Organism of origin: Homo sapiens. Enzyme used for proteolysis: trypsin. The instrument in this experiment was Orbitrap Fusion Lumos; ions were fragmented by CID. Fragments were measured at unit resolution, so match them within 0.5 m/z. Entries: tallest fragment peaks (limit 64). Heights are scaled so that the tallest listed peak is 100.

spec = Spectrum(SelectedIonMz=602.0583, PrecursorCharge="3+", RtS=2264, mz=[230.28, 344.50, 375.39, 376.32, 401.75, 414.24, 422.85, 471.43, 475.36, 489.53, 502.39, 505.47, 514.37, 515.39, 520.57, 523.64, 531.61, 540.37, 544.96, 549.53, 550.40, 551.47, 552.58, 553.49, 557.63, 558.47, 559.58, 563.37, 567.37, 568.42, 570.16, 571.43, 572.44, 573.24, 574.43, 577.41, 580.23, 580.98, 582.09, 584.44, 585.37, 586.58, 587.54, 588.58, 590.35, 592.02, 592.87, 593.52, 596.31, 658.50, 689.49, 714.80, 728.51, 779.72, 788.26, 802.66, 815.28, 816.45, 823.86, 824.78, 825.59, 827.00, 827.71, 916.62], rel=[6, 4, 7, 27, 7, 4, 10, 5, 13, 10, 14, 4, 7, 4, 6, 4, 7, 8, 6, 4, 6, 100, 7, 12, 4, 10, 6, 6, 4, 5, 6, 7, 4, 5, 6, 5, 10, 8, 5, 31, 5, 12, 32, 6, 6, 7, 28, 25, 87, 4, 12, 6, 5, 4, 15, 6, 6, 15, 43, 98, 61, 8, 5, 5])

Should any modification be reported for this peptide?
Yes, it carries a TMT 6/10/11-plex tag on the N-terminus, a TMT 6/10/11-plex tag on K1 and a TMT 6/10/11-plex tag on K10.

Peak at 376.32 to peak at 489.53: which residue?
The match is leucine or isoleucine (L/I): gap 113.21, residue mass 113.08.

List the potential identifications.
(+229.16)-K(+229.16)TRPSSTVIK(+229.16)
Match confidence: 99%

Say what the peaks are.
- 376.32: y1
- 422.85: b3++
- 489.53: y2
- 558.47: b6++
- 587.54: b1
- 596.31: precursor-H2O+++
- 658.50: b8++
- 689.49: y4

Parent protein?
Heterochromatin protein 1-binding protein 3 (HP1BP3, Q5SSJ5), residues 508 to 517.

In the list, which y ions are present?
y1, y2 and y4.

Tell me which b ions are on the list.
b1, b3, b6 and b8.